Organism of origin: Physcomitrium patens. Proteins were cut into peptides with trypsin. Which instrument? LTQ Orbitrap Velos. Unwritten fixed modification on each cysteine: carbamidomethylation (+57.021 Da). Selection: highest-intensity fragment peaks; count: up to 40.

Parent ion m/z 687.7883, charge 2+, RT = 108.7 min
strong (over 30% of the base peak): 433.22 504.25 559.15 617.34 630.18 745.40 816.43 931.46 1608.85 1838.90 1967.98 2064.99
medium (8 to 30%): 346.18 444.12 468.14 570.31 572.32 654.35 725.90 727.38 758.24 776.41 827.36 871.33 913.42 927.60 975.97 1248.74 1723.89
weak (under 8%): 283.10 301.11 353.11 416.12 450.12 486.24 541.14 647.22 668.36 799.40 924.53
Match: (-17.03)-QDGCDAQIASGGGR
Reliability: confident
Modifications: cyclisation to pyroglutamate on the N-terminus
Formula: C52H83N19O23S
Theoretical neutral mass: 1373.5630 Da
Precursor error: -0.7 ppm
Intensity explained: 63%
Protein match: phosphoglycerate mutase (2,3-diphosphoglycerate-independent) (LOC112287967, A9T0F6)
Protein positions: 192-205
Order not shown by the fragments: Q1-C4, G11-R14
Peak annotations: y4 = 346.18, a4 = 416.12, y5 = 433.22, b4 = 444.12, y6-H2O = 486.24, y6 = 504.25, b5-H2O = 541.14, b5 = 559.15, y7 = 617.34, b6 = 630.18, y8-H2O = 727.38, y8 = 745.40, b7 = 758.24, y9-NH3 = 799.40, y9 = 816.43, b8 = 871.33, y10 = 931.46